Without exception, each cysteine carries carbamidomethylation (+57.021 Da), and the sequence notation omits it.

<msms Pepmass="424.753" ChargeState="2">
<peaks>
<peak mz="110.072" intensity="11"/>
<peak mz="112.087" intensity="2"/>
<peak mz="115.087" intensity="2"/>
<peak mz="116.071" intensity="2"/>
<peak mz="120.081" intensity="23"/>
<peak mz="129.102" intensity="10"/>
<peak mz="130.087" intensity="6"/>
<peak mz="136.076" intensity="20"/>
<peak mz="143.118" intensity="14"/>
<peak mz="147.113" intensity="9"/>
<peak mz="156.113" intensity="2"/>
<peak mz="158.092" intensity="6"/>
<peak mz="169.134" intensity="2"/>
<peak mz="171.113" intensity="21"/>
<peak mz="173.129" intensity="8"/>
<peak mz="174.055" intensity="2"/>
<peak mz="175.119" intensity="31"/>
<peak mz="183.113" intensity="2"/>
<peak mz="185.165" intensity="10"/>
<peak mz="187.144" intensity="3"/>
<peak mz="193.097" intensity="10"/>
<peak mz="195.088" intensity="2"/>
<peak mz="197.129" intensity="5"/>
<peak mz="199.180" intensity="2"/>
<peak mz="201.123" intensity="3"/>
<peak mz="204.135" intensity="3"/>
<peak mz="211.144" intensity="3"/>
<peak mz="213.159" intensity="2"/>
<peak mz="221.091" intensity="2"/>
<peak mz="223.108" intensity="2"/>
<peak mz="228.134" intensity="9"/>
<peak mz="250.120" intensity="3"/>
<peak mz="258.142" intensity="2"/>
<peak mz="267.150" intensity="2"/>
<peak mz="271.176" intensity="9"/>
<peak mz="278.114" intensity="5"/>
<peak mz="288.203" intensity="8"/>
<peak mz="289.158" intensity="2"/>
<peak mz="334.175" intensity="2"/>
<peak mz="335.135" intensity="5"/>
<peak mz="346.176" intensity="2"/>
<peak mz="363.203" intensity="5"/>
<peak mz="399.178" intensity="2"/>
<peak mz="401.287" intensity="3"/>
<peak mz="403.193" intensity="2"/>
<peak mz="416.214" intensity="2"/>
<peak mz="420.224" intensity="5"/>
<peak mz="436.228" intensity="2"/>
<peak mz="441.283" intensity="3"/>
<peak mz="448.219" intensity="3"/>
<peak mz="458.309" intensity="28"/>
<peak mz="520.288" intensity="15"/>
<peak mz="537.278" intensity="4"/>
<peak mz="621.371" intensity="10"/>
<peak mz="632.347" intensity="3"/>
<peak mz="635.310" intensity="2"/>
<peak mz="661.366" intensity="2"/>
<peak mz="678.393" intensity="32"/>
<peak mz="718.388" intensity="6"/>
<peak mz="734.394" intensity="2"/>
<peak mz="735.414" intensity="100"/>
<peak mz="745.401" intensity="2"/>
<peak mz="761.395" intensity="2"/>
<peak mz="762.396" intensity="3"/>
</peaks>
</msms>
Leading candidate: LGGYGLLR (50%) or LGGYGLIR (50%)
Assigned peaks (best match):
y7	735.414
y6	678.393
y1	175.119
y4	458.309
b2	171.113
Imm-Y	136.076
a2	143.118
internal GY-CO	193.097
y5	621.371
b3	228.134
y2-NH3	271.176
y2	288.203
y7-NH3	718.388
y1-NH3	158.092
a5	420.224
internal GGY	278.114
internal GGYG	335.135
b5	448.219
y3	401.287
y4-NH3	441.283
y6-NH3	661.366
internal YGL	334.175
Imm-R-NH3	112.087
internal GY	221.091

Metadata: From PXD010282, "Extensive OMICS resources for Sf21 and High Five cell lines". Species in the dataset: Spodoptera frugiperda and Trichoplusia ni. Digestion: trypsin. Fragments with a clear isotope pattern were recalculated as singly charged ions.